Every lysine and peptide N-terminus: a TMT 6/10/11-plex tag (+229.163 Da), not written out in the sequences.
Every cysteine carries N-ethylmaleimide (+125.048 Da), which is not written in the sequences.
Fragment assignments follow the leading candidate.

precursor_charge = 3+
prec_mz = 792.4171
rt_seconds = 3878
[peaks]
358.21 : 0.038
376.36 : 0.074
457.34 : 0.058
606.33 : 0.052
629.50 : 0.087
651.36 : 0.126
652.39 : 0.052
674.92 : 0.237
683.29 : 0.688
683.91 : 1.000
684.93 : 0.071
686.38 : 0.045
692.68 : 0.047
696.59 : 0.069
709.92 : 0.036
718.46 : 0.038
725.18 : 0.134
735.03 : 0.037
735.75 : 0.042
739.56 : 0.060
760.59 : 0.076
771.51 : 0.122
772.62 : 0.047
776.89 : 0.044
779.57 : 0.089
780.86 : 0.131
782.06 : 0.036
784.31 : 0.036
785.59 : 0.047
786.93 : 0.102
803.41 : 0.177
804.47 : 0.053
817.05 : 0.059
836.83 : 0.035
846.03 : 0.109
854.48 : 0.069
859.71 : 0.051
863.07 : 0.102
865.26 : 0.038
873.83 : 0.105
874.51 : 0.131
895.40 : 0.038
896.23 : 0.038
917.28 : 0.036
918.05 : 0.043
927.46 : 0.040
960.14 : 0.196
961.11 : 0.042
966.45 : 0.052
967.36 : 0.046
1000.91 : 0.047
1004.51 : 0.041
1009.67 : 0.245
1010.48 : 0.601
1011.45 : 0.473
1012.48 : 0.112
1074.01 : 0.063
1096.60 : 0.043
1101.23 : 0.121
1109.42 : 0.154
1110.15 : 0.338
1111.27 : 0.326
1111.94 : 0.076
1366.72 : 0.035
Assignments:
y1: 376.36
y3: 651.36
y5: 966.45
y8++: 683.29
y11++: 846.03
y12++: 960.14
y13++: 1009.67
b2: 457.34
b5: 895.40
b6: 1010.48
b11++: 863.07
y3 M+1: 652.39
b6 M+1: 1011.45
Assignment: QVCPLDNREWEFQK (99%)
PTMs: only the fixed ones
Chemical formula: C101[13C]8H165N25[15N]2O30S
Share of listed intensity explained: 36%
Bonds covered: 8 of 13
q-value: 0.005
Species: Mus musculus
Neutral mass: 2374.229 Da

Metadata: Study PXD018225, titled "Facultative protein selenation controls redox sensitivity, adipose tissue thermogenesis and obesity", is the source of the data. Source organism: Mus musculus. The digesting enzyme was trypsin. Fragmentation: CID; instrument: LTQ Orbitrap Velos. Fragment masses are of low resolution, good to about 0.5 m/z.